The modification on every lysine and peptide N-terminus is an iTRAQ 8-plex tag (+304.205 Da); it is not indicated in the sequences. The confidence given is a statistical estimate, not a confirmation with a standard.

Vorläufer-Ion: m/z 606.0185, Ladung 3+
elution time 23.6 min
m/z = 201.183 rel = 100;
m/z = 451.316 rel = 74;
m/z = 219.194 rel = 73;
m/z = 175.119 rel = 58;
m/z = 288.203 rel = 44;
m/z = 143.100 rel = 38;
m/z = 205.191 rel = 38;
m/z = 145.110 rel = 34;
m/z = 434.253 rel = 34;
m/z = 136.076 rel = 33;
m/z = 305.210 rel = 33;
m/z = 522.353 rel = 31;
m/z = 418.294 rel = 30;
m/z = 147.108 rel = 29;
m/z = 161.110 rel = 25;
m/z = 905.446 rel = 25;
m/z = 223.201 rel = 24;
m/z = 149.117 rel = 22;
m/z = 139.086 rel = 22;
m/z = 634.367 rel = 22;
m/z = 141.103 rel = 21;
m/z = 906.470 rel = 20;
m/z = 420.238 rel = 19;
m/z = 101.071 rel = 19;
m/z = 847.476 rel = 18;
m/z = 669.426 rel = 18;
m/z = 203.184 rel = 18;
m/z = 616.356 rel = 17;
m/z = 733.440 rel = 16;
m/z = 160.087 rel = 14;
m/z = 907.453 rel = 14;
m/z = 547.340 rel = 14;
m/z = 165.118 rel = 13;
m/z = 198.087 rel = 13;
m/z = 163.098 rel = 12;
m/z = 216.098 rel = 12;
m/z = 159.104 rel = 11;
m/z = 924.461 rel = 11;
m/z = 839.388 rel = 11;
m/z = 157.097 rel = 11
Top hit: ELSVNTAQFAK
Probability: 99%
Modifications: only the fixed ones
Calculated mass: 1815.0352 Da
Bond coverage: 8 of 10
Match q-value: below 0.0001
Observed mass: 1815.034 Da
Order not fixed by the main ion series: T6-Q8
Peaks accounted for:
101.071  Imm-Q
305.210  cleaved tag
434.253  b1
451.316  y1
522.353  y2
547.340  b2
616.356  b3-H2O
634.367  b3
669.426  y3
733.440  b4
847.476  b5

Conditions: In terms of species, the sample is from Acanthochromis polyacanthus. Sample details: material: whole brain; time: juvenile, 5 weeks old; extract: protein, tryptic peptides, SCX fractionated; mixed channels: control and elevated CO2 (short-term, long-term, inter-generational) for sensitive and tolerant parental phenotypes. The digest was prepared with trypsin. The measurements were made on Q Exactive HF.